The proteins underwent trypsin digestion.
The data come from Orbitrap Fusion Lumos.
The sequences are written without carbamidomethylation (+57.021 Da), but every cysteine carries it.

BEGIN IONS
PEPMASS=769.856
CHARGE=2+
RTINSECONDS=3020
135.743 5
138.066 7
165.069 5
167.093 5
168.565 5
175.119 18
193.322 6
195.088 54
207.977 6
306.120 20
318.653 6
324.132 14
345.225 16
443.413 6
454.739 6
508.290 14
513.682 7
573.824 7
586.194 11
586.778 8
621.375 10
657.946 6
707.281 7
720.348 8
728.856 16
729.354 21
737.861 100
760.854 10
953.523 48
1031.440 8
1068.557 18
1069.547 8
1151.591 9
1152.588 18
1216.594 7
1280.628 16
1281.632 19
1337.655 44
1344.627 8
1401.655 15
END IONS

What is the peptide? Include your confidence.
HGEM[Oxidation]DGQFLYGIR 99%

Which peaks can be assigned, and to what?
y1: 175.12
y3: 345.23
y4: 508.29
y5: 621.38
y8: 953.52
y9: 1068.56
y11: 1344.63
y12: 1401.66
b2: 195.09
b3: 324.13
b5: 586.19
y10-64: 1151.59
y11-64: 1280.63
y12-64: 1337.66
b3-18: 306.12
b7-64: 707.28
a2: 167.09
precursor-64^2+: 737.86
precursor-18^2+: 760.85
y11-64 13C: 1281.63

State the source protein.
LCCL domain-containing protein (PBANKA_1300700, A0A509API0), residues 417 to 429.

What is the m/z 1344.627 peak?
The ion at m/z 1344.627 is y11, corresponding to the last 11 residues (EMDGQFLYGIR), charge 1+.